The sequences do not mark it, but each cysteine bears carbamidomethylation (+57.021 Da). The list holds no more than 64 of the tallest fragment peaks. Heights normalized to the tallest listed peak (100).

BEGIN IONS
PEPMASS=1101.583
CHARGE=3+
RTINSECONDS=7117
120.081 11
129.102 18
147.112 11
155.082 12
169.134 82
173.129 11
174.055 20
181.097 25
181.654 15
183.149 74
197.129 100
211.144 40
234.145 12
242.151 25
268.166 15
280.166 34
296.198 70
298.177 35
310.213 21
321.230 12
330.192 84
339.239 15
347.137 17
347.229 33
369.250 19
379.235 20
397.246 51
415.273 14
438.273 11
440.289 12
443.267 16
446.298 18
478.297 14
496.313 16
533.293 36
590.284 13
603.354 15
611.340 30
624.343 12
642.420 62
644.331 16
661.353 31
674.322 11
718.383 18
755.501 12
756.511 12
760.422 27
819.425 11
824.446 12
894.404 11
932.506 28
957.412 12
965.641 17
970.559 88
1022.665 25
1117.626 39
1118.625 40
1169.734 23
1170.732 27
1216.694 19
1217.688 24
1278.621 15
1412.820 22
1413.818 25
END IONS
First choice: KPITYDTLW[Dioxidation]QADTDPLPVVFPIVQGELSK (confidence 85%)
Modifications: dioxidation on W9 | Formula: C153H236N34O47 | Bond coverage: 16 of 28 | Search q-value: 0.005 | Protein: Immunogenic protein MPT64 (mpt64, P9WIN9) | Position in protein: 140-168 | Protein's organism: Mycobacterium tuberculosis | Neutral mass: 3301.727 Da | Order taken from the database: K1-I3, W9-L16, P17-V18, P21-I22, G25-E26
Peak identities: y9 (970.56), internal-PVV (296.20), y10 M+1 (1118.63), y10 (1117.63), y5 (533.29), y3 (347.23), y6 (661.35), b8 (932.51), y7 (760.42), y13 M+1 (1413.82), y11 M+1 (1217.69), y13 (1412.82), internal-LPV (310.21), y11 (1216.69), b6 (718.38), y1-H2O (129.10), y6-NH3 (644.33), internal-PVVF (443.27), b3 (339.24), b5 (603.35), internal-PITYD (590.28), y2 (234.15), b4 (440.29), b3-H2O (321.23), imm F (120.08), y1 (147.11), internal-PIVQ (438.27), b7 (819.43)

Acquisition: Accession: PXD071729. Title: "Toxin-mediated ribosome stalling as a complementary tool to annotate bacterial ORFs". The sample analysed here came from Mycobacterium tuberculosis H37Rv. Protein cleavage by trypsin. MS/MS acquired on Orbitrap Eclipse.